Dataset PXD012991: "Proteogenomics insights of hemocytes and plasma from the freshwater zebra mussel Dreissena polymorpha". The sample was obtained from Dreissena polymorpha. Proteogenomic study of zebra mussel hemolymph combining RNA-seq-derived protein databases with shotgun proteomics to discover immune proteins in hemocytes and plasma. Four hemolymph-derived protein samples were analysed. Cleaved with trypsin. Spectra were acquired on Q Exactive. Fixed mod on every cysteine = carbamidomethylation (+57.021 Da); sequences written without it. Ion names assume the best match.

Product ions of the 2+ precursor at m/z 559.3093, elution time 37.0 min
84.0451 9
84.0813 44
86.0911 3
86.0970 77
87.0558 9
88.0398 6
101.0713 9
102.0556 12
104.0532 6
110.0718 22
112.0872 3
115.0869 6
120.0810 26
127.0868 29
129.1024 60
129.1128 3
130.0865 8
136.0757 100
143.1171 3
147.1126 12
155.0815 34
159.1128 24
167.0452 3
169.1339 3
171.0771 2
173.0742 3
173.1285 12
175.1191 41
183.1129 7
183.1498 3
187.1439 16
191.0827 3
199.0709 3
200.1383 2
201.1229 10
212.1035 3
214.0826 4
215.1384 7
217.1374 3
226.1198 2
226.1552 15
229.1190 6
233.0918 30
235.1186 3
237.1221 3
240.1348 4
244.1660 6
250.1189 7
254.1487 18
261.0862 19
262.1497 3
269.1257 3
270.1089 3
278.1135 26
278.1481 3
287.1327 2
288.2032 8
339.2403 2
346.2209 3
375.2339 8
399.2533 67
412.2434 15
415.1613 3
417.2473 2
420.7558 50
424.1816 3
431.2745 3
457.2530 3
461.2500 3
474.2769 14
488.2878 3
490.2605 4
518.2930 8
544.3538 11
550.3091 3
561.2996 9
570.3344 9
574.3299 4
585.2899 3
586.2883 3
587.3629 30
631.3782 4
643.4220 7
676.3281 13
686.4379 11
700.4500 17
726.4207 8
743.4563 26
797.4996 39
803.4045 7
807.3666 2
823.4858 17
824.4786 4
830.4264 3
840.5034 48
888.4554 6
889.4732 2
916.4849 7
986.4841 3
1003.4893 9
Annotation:
m/z 175.1191: y1 +R
m/z 346.2209: y2 +K(carb)
m/z 474.2769: y3 +Q
m/z 587.3629: y4 +L
m/z 686.4379: y5 +V
m/z 743.4563: y6 +G
m/z 840.5034: y7 +P
m/z 420.7558: y7++
m/z 278.1135: b2 +YN
m/z 457.2530: y3-NH3
m/z 570.3344: y4-NH3
m/z 726.4207: y6-NH3
m/z 823.4858: y7-NH3
m/z 412.2434: y7-NH3++
m/z 261.0862: b2-NH3
m/z 415.1613: b4-NH3
m/z 250.1189: a2
m/z 550.3091: precursor-H2O++
m/z 254.1487: internal PGV
m/z 269.1257: internal NPG
m/z 84.0451: Imm-Q-NH3
m/z 86.0970: Imm-L/I
m/z 87.0558: Imm-N
m/z 101.0713: Imm-Q
m/z 112.0872: Imm-R-NH3
m/z 129.1128: Imm-R
m/z 136.0757: Imm-Y
Plausible peptides: {"YNPGVLQK(carb)R": "90%"}
PTMs: carbamylation on K8; Chemical formula: C49H80N16O14; Monoisotopic mass: 1116.6040 Da; Mass error: +0.0 ppm; Share of listed intensity explained: 44%; Bonds covered: 7 of 8; From protein: alpha-L-fucosidase (DPMN_005268, A0A9D4MPY1); Residues the ladder does not order: Y1-N2